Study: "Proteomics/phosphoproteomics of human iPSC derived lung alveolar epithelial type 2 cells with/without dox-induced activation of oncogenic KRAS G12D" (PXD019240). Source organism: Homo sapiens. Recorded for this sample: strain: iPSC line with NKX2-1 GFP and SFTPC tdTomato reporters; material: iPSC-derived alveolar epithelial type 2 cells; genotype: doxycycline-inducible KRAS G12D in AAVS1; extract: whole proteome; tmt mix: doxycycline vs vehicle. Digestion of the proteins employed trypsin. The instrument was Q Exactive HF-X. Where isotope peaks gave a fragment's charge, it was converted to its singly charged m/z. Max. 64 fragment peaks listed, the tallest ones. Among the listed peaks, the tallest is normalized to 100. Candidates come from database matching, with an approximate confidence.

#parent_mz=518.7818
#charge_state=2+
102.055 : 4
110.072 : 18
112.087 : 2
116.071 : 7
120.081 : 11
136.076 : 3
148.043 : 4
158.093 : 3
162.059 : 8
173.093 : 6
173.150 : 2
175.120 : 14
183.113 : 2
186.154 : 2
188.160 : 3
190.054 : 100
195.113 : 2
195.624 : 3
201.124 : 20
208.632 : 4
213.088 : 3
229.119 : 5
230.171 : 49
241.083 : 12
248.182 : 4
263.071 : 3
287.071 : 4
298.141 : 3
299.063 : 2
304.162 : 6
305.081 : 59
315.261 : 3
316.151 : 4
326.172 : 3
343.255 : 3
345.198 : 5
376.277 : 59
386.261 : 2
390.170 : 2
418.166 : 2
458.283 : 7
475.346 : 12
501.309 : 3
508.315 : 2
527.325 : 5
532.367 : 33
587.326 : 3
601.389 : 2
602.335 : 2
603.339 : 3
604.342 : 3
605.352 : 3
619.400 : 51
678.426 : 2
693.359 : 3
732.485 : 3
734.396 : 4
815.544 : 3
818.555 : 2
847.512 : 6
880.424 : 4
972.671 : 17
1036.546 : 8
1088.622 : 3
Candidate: (+42.01)-M(+15.99)DLSGVK(+229.16) - likely or (+42.01)-M(+15.99)DISGVK(+229.16) - unlikely
Mass alone cannot separate the I and L versions.
Measured neutral mass: 1035.549 Da
Labelled peaks for the first candidate: 162.059 = a1, 183.113 = int(LS-H2O), 190.054 = b1, 201.124 = int(LS), 229.119 = int(DL), 230.171 = tag ion, 241.083 = b2-CH4SO, 287.071 = b2-H2O, 298.141 = int(DLS-H2O), 305.081 = b2, 316.151 = int(DLS), 376.277 = y1, 390.170 = a3, 418.166 = b3, 475.346 = y2, 532.367 = y3, 601.389 = y4-H2O, 619.400 = y4, 732.485 = y5, 847.512 = y6